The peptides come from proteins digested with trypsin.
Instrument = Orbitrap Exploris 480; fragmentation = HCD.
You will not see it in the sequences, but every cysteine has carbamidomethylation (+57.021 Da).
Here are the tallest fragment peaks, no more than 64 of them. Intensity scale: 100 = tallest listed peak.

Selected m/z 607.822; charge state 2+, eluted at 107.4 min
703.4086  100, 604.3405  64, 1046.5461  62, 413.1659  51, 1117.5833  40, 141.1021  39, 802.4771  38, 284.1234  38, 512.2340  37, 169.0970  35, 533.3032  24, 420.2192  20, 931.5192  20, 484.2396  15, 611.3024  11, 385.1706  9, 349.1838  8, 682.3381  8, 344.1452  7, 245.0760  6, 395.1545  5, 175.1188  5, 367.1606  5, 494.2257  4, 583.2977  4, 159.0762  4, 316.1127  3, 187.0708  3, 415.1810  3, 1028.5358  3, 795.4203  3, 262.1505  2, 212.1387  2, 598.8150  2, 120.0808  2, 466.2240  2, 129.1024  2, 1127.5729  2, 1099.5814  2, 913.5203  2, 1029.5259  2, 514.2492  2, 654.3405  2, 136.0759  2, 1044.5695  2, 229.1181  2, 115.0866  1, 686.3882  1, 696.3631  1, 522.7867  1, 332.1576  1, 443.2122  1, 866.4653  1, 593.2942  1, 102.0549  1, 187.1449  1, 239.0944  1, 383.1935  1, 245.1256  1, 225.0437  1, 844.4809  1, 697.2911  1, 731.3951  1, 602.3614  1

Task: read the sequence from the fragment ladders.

At charge 2+, a precursor m/z of 607.822 gives a neutral mass of 1213.629 Da.

y ions: C-terminus first, starting mass water plus a proton (19.018):
y1 175.1188: +156.1010 = R
y2 262.1505: +87.0317 = S
y3 349.1838: +87.0333 = S
y4 420.2192: +71.0354 = A
y5 533.3032: +113.0840 = L/I
y6 604.3405: +71.0373 = A
y7 703.4086: +99.0681 = V
y8 802.4771: +99.0685 = V
y9 931.5192: +129.0421 = E
y10 1046.5461: +115.0269 = D
y11 1117.5833: +71.0372 = A
Last y -> MH+ (whole peptide): 97.05 = P

Reading the b ions from the N-terminus, with a proton (1.007) as the start:
b2 169.0970: +168.0897 = a gap, perhaps A + P
b3 284.1234: +115.0264 = D
b4 413.1659: +129.0425 = E
b5 512.2340: +99.0681 = V
b6 611.3024: +99.0684 = V
b7 682.3381: +71.0357 = A
b8 795.4203: +113.0822 = L/I
b9 866.4653: +71.0450 = A
Beyond the last b ion, up to the whole peptide (MH+, less water): 330.16 = a gap, left open

The match is PADEVVALASSR (calculated mass 1213.630 Da). The mass differences alone cannot distinguish L from I.

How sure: firm
Fragment annotation:
703.4086	y7
604.3405	y6
1046.5461	y10
413.1659	b4
1117.5833	y11
141.1021	a2
802.4771	y8
284.1234	b3
512.2340	b5
169.0970	b2
533.3032	y5
420.2192	y4
931.5192	y9
484.2396	a5
611.3024	b6
385.1706	a4
349.1838	y3
682.3381	b7
344.1452	int(DEV)
245.0760	int(DE)
395.1545	b4-18
175.1188	y1
494.2257	b5-18
159.0762	int(AS)
316.1127	int(ADE)
187.0708	int(AD)
415.1810	int(ADEV)
1028.5358	y10-18
795.4203	b8
262.1505	y2
598.8150	prec-18(2+)
1099.5814	y11-18
1029.5259	y10-17
654.3405	a7
229.1181	int(EV)
686.3882	y7-17
332.1576	y3-17
443.2122	int(DEVV)
866.4653	b9
593.2942	b6-18
102.0549	imm E
245.1256	y2-17